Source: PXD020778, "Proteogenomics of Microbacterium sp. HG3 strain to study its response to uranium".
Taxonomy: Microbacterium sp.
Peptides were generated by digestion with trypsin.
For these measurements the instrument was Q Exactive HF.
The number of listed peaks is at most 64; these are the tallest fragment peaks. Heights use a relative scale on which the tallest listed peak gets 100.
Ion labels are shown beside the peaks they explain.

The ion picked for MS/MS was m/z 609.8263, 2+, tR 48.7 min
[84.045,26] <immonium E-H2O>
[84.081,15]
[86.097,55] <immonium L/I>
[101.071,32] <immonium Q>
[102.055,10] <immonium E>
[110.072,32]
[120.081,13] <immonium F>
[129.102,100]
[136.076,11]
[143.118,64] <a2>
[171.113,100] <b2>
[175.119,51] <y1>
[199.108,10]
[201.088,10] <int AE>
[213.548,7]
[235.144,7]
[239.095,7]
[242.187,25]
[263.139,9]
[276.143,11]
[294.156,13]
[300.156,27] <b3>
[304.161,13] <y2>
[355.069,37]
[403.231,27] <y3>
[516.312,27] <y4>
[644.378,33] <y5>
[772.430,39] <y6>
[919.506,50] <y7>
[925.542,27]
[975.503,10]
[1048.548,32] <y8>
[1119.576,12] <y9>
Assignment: VAEFQQIVER
P(correct): 99%
Other candidates: none close
Calculated monoisotopic mass: 1217.6404 Da | Error: -2.0 ppm | Share of listed intensity explained: 66% | Bond coverage: 9 of 9 | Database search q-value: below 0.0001 | Neutral mass: 1217.638 Da